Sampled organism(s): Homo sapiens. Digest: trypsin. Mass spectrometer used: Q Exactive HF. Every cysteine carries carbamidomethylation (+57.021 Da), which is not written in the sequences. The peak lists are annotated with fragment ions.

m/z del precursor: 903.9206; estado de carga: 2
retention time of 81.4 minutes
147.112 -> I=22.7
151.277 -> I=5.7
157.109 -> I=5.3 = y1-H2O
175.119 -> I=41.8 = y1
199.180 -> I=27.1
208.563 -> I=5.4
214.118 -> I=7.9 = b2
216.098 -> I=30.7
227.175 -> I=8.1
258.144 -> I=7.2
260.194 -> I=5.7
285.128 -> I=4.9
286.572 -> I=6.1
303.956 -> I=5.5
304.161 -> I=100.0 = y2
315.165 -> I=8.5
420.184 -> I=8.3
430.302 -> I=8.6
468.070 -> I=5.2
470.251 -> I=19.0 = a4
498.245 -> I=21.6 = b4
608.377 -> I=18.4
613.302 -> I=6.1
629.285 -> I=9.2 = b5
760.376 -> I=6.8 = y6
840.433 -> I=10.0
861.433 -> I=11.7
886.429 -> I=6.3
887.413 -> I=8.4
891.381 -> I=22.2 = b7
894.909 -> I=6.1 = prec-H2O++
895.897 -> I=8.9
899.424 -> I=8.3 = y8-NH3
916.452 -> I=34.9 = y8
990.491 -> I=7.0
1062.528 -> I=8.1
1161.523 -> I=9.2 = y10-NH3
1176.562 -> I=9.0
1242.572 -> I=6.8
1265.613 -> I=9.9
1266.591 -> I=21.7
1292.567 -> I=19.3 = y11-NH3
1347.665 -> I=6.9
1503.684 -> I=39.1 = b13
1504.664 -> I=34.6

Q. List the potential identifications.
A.
1. VNFHMFDVGGQRDER, probability 0.99

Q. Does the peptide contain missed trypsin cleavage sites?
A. 1, located after R12.